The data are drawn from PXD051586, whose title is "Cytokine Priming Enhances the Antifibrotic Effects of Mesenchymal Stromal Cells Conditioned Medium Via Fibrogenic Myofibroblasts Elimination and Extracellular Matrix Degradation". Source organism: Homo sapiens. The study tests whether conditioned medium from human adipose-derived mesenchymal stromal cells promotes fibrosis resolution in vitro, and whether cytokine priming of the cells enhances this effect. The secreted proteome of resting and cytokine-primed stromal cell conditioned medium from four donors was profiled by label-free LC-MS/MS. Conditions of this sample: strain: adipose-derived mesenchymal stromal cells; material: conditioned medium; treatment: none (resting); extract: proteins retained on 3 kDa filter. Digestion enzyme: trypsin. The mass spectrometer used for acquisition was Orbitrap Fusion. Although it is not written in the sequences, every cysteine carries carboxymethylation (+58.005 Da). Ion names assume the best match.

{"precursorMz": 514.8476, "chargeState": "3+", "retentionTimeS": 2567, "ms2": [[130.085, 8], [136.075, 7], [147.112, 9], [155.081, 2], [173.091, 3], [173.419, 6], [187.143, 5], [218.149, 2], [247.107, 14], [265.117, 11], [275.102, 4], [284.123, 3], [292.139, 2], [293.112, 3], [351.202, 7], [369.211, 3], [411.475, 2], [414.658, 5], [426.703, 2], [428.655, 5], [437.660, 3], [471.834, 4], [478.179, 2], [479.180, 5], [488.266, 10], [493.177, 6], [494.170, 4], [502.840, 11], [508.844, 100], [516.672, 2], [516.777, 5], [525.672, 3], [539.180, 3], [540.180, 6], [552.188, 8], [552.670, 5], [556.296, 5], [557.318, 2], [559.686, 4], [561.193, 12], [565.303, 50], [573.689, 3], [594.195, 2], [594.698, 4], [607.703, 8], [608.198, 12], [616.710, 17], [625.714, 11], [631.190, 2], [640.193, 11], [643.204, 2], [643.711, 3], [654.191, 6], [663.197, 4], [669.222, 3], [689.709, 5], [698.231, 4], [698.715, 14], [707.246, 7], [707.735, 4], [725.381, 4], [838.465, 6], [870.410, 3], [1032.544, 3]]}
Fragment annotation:
  147.112 y1 +K
  218.149 y2 +A
  540.180 y4 +CC
  669.222 y5 +E
  525.672 y8^2 +TLE[+37.9469]
  561.193 y9^2 +A
  625.714 y10^2 +E
  707.246 y11^2 +Y
  471.834 y11^3
  293.112 b2 +EY
  130.085 y1-NH3
  516.672 y8-H2O^2
  552.188 y9-H2O^2
  616.710 y10-H2O^2
  698.231 y11-H2O^2
  275.102 b2-H2O
  265.117 a2
  508.844 precursor-H2O^3
  155.081 int AT-H2O
  173.091 int AT
  136.075 imm(Y)
Putative IDs: {"EYEATLEECCAK with a calcium ion in place of two protons (+37.947 Da); the site is not settled": "strong, 90%"}
Source protein: Albumin (ALB, P02769); Species: Bos taurus; Measured neutral mass: 1541.521 Da